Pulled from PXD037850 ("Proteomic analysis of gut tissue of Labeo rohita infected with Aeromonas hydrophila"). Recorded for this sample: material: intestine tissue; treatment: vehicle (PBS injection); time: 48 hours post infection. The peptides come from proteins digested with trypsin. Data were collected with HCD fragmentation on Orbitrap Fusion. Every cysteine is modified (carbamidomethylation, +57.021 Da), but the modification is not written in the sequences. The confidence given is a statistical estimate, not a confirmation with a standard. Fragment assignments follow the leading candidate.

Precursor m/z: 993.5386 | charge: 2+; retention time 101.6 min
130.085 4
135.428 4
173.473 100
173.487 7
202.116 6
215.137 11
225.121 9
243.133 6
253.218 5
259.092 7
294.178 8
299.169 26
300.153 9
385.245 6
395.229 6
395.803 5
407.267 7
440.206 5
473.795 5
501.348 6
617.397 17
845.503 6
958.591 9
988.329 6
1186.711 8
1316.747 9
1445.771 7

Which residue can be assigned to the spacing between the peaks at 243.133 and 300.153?
It works out to 57.020, which fits glycine (G) (residue mass 57.021).

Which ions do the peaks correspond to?
130.09  y1-NH3+
215.14  a2+
225.12  b2-H2O+
243.13  b2+
294.18  y2+
300.15  b3+
395.23  b4-H2O+
407.27  y3+
617.40  y5+
845.50  y7+
958.59  y8+
1186.71  y10+

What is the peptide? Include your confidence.
ELGLEEEDIIDLPILFK [near certain, 99%]

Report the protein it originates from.
Arginine deiminase type-2 (ROHU_011316, A0A498LR20), residues 511 to 527; number of other genes with the same peptide: 1.

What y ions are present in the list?
y2, y3, y5, y7, y8 and y10.

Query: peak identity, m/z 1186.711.
The ion at m/z 1186.711 is y10+, corresponding to the last 10 residues (DIIDLPILFK), charge 1+.

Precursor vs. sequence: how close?
The calculated m/z equals 993.5377; accordingly, the error equals +0.9 ppm.